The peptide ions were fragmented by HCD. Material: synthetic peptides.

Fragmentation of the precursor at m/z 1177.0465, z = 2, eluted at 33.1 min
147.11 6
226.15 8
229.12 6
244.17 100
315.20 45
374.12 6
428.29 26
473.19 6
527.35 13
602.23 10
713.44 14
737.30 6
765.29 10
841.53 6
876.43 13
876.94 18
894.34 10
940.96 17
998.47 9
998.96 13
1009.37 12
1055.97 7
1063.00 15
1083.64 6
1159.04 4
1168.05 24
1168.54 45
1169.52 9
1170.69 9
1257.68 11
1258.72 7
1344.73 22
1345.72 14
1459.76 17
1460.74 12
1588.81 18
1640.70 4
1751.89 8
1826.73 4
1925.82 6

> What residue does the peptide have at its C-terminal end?
Lysine, K.

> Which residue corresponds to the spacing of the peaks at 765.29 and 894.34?
The step is 129.05; glutamate (E) has residue mass 129.04 and matches it.

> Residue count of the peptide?
Number of residues: 20.

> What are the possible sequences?
VEEDEYEDSSSNQKWVLAPK
Estimated confidence: 0.99

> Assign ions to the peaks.
147.11,y1
226.15,y2-H2O
229.12,b2
244.17,y2
315.20,y3
374.12,internal EED
428.29,y4
473.19,b4
527.35,y5
602.23,b5
713.44,y6
737.30,a6
765.29,b6
841.53,y7
876.43,y15^2
876.94,y15^2 M+1
894.34,b7
940.96,y16^2
998.47,y17^2
1009.37,b8
1063.00,y18^2
1083.64,y9
1168.05,p-H2O^2
1168.54,p-NH3^2
1170.69,y10
1257.68,y11
1344.73,y12
1459.76,y13
1588.81,y14
1751.89,y15
1826.73,b15
1925.82,b16